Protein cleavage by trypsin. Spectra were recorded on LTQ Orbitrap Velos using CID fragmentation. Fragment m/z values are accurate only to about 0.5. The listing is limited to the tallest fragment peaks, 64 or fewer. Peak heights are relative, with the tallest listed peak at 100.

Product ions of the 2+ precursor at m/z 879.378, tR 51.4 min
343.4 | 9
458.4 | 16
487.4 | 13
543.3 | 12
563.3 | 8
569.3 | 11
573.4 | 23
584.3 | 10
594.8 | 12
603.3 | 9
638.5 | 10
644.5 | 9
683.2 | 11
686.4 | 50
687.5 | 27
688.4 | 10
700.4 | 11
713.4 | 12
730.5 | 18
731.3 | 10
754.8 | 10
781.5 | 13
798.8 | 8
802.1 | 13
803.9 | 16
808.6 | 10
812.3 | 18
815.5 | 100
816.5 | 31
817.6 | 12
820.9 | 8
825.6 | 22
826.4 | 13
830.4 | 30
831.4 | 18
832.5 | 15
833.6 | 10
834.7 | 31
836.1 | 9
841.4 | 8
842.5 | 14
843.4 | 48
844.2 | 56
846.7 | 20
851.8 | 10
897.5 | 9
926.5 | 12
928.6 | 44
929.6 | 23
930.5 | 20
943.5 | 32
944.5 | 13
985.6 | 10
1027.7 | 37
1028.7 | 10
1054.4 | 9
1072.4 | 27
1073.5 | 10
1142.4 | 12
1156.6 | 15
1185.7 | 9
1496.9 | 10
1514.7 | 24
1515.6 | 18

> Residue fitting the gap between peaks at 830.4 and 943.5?
The spacing comes out at 113.1. That corresponds to leucine or isoleucine (L/I), residue mass 113.1.

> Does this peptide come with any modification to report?
Yes. Mods: phosphorylation on Y5.

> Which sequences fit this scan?
AGDDY(ph)EVLELDDVPK, probability 0.99

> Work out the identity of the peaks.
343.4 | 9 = y3
458.4 | 16 = y4
487.4 | 13 = unknown
543.3 | 12 = unknown
563.3 | 8 = unknown
569.3 | 11 = unknown
573.4 | 23 = y5
584.3 | 10 = b5-H2O
594.8 | 12 = unknown
603.3 | 9 = unknown
638.5 | 10 = unknown
644.5 | 9 = unknown
683.2 | 11 = unknown
686.4 | 50 = y6
687.5 | 27 = y6 13C
688.4 | 10 = unknown
700.4 | 11 = y11^2
713.4 | 12 = unknown
730.5 | 18 = unknown
731.3 | 10 = unknown
754.8 | 10 = unknown
781.5 | 13 = unknown
798.8 | 8 = unknown
802.1 | 13 = unknown
803.9 | 16 = unknown
808.6 | 10 = unknown
812.3 | 18 = b7-H2O
815.5 | 100 = y7
816.5 | 31 = y7 13C
817.6 | 12 = unknown
820.9 | 8 = unknown
825.6 | 22 = unknown
826.4 | 13 = unknown
830.4 | 30 = b7
831.4 | 18 = b7 13C
832.5 | 15 = unknown
833.6 | 10 = unknown
834.7 | 31 = unknown
836.1 | 9 = unknown
841.4 | 8 = unknown
842.5 | 14 = unknown
843.4 | 48 = unknown
844.2 | 56 = y14^2
846.7 | 20 = unknown
851.8 | 10 = unknown
897.5 | 9 = unknown
926.5 | 12 = unknown
928.6 | 44 = y8
929.6 | 23 = y8 13C
930.5 | 20 = unknown
943.5 | 32 = b8
944.5 | 13 = b8 13C
985.6 | 10 = unknown
1027.7 | 37 = y9
1028.7 | 10 = y9 13C
1054.4 | 9 = b9-H2O
1072.4 | 27 = b9
1073.5 | 10 = b9 13C
1142.4 | 12 = unknown
1156.6 | 15 = y10
1185.7 | 9 = b10
1496.9 | 10 = unknown
1514.7 | 24 = b13 or y12
1515.6 | 18 = unknown

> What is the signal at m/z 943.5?
The peak at m/z 943.5 belongs to b8, i.e. the first 8 residues (AGDDYEVL), charge 1+.